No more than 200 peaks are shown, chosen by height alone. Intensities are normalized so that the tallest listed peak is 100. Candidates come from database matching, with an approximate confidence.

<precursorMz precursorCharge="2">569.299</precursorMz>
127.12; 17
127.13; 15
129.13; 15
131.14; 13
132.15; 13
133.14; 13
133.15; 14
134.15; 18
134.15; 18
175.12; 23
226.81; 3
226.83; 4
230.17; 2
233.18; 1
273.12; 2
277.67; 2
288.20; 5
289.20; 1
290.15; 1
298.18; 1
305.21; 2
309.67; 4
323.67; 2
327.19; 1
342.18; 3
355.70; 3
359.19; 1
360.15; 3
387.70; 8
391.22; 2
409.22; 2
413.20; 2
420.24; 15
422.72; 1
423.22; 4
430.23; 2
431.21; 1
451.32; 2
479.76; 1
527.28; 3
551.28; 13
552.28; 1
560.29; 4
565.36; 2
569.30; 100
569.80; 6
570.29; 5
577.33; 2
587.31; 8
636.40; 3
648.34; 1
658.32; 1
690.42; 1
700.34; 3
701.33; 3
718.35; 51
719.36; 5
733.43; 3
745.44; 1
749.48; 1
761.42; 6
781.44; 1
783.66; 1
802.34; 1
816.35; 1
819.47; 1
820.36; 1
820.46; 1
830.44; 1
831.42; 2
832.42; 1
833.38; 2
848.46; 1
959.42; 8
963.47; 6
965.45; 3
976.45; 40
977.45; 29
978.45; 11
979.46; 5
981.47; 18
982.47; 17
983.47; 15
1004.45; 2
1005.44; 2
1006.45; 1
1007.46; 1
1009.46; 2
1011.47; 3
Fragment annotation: 175.12: y1, 290.15: y2, 587.31: y5, 718.35: y6, 420.24: b1, 551.28: b2, 648.34: b3, 761.42: b4, 848.46: b5, 963.47: b6, 273.12: y2-17, 360.15: y3-17, 700.34: y6-18, 701.33: y6-17, 830.44: b5-18, 733.43: a4, 820.46: a5, 560.29: prec-18^2+, 569.30: prec^2+, 298.18: internal PLS, 342.18: internal MPL, 413.20: internal PLSD, 305.21: whole tag, 127.12: reporter, 127.13: reporter, 129.13: reporter, 131.14: reporter, 132.15: reporter, 133.14: reporter, 133.15: reporter, 134.15: reporter, 134.15: reporter, 569.80: prec^2+ isotope, 719.36: y6 isotope
Top candidate: (+304.21)-DMPLSDR (prob. 0.99)
Modifications: a TMTpro tag on the N-terminus
Molecular formula: C41[13C]7H81N11[15N]2O16S
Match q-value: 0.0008
Source protein: 2-hydroxymuconic semialdehyde dehydrogenase (Bd0581, Q6MQ98)
Location: 58-64
Protein's organism: Bdellovibrio bacteriovorus
Measured neutral mass: 1136.583 Da

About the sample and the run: Origin (species): Bdellovibrio bacteriovorus HD100. Sample details: strain: HD100 and K-12 MG1655; material: cell pellet; genotype: wild type; medium: Ca/HEPES buffer. Proteolytic enzyme: trypsin. Tandem mass spectra were obtained on Orbitrap Fusion Lumos.